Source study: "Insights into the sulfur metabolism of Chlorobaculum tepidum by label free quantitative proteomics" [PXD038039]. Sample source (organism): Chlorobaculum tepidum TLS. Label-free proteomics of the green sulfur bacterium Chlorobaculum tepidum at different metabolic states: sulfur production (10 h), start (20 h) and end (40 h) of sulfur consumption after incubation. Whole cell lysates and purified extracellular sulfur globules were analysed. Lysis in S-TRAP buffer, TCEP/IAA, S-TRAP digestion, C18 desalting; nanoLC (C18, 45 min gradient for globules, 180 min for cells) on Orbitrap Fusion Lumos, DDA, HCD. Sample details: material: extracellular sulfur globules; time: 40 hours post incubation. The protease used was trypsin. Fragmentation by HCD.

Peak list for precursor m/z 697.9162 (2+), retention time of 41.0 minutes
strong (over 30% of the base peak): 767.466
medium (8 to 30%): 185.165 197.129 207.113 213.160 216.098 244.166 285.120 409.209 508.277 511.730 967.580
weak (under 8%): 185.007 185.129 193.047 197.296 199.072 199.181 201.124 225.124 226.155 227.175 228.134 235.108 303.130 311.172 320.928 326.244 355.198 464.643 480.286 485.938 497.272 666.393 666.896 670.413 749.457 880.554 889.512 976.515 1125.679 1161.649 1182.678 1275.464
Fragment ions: 670.41 y(6), 767.47 y(7), 880.55 y(8), 967.58 y(9), 1182.68 y(11), 213.16 b(2), 749.46 y(7)-H2O, 497.27 b(5)-H2O, 185.17 a(2), 285.12 internal-SQS-H2O, 303.13 internal-SQS, 409.21 internal-PPDV, 508.28 internal-PPDVV
Call: VLSQSIPPDVVLK (90%)
Modified residues: none | Formula: C64H111N15O19 | Theoretical neutral mass: 1393.8181 Da | Share of listed intensity explained: 49% | Bond coverage: 5 of 12 | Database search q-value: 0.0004 | Taxon: Chlorobaculum tepidum | Observed mass: 1393.818 Da